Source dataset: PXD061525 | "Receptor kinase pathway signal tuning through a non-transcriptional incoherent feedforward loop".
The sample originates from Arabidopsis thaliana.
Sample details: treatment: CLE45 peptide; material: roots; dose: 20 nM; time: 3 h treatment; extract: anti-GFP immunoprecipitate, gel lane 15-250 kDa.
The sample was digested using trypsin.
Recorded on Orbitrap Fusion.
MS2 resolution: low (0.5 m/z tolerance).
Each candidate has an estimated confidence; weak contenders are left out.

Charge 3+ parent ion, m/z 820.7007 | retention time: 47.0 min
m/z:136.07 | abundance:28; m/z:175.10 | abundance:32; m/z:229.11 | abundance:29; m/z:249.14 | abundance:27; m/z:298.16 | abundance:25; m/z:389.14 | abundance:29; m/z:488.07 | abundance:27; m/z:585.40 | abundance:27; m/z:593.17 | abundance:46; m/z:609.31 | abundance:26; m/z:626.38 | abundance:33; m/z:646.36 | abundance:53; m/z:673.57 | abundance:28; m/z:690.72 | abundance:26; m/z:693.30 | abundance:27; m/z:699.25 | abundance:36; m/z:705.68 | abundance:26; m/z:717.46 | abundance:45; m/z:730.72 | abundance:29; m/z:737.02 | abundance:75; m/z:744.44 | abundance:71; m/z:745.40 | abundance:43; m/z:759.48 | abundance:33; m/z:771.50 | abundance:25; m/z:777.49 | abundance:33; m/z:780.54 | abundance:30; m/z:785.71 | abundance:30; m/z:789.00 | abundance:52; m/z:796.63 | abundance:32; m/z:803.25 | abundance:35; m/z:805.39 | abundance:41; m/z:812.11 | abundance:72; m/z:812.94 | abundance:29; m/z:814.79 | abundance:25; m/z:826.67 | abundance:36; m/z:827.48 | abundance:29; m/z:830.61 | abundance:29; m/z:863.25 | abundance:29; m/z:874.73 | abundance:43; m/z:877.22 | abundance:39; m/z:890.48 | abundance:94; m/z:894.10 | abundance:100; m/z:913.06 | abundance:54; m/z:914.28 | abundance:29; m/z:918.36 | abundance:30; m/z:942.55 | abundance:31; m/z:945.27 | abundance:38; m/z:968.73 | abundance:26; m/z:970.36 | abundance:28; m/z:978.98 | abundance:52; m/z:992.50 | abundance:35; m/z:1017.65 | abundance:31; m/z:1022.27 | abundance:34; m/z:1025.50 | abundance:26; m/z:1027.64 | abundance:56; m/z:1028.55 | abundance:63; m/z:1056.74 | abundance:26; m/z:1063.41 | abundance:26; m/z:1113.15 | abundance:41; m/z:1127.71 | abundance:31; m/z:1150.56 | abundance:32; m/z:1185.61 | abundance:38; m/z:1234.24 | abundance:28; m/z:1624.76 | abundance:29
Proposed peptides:
- LDSTSGLYYDC(cam)SAHMIWVGER (very high)
Formula: C107H158N28O35S2; Explained intensity: 35%; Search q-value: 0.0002; Precursor neutral mass: 2459.080 Da; Residues the ladder does not order: L1-D2, S3-T4, G6-L7, S12-A13, W17-E20
Peaks accounted for:
m/z 136.07: Imm-Y
m/z 175.10: y1
m/z 229.11: b2
m/z 298.16: b3-H2O
m/z 389.14: a4
m/z 593.17: y10 2+
m/z 646.36: y5
m/z 673.57: y11 2+
m/z 717.46: b13 2+
m/z 730.72: y12 2+
m/z 759.48: y6
m/z 785.71: b14 2+
m/z 814.79: precursor-H2O 3+
m/z 890.48: y7
m/z 894.10: y14 2+
m/z 970.36: y16-H2O 2+ or y16-NH3 2+
m/z 978.98: y16 2+
m/z 1022.27: y17 2+
m/z 1027.64: y8
m/z 1185.61: y10